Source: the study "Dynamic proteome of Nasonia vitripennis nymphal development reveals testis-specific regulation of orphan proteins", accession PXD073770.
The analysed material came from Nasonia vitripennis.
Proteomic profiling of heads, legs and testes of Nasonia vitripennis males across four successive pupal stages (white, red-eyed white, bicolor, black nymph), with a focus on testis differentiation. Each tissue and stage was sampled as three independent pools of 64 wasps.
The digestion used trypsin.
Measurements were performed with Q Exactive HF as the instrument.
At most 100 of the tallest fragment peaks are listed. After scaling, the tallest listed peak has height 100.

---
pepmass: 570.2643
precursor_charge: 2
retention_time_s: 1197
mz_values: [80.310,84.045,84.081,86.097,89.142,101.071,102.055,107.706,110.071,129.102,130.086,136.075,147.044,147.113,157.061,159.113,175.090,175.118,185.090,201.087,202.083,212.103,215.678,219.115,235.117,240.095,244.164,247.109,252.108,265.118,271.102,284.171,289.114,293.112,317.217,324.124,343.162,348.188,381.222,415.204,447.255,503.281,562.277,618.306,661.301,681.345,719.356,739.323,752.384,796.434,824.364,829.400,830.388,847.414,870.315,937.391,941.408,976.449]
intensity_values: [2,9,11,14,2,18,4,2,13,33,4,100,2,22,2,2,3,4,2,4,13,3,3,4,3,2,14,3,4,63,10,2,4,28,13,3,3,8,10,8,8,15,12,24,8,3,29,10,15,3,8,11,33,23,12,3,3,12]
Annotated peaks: 147.11: y1 +K, 317.22: y3 +GL, 503.28: y5 +GE, 618.31: y6 +N[Deamidated], 719.36: y7 +T, 847.41: y8 +Q, 976.45: y9 +E, 293.11: b2 +YE, 129.10: y1-H2O, 130.09: y1-NH3, 829.40: y8-H2O, 830.39: y8-NH3, 415.20: y8-H2O^2, 265.12: a2, 84.05: imm E-H2O, 84.08: imm K-NH3, 86.10: imm L/I, 101.07: imm Q, 102.06: imm E, 136.08: imm Y
Peptide: YEQTN[Deamidated]GEGLK
Confidence: 0.99
Modifications: deamidation on N5
Calculated mass: 1138.5142 Da
Bond coverage: 7 of 9
Protein match: Uncharacterized protein (100114423, A0A7M6UDL5)
Position in protein: 194-203
Precursor neutral mass: 1138.514 Da
Order not shown by the fragments: G6-E7, G8-L9